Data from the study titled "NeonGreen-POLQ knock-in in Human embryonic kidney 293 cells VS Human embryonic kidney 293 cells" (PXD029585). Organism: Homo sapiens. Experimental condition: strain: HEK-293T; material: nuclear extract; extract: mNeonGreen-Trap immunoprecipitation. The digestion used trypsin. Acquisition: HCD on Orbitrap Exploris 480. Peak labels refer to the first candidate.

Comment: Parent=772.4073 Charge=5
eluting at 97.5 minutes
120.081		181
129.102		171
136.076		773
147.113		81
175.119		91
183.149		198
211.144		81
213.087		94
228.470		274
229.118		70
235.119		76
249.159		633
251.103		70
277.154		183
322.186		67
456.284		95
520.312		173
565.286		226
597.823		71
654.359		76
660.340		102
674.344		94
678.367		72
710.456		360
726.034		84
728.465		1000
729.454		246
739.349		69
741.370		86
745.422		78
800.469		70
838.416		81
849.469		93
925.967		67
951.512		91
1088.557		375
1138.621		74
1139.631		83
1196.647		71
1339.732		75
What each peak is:
  147.113 y1
  520.312 y4
  849.469 y7
  1339.732 y11
  925.967 y15^2+
  1088.557 y18^2+
  726.034 y18^3+
  277.154 b2
  129.102 y1-H2O
  249.159 a2
  183.149 int PL-CO
  211.144 int PL
  213.087 int PD
  229.118 int DL
  235.119 int PH
  456.284 int VIKD
  741.370 int PHMYVI
  120.081 Imm-F
  136.076 Imm-Y
Leading candidate: IYPLPHMYVIKDLVPDLSNFYAQYKSIEPYLK, 90%
Chemical formula: C186H277N39O48S
Calculated monoisotopic mass: 3857.0154 Da
Error: -4.0 ppm
Share of listed intensity explained: 52%
Bond coverage: 7 of 31
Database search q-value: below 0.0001
From protein: Succinate dehydrogenase [ubiquinone] iron-sulfur subunit, mitochondrial (SDHB, P21912)
Location: 127-158
Species: Homo sapiens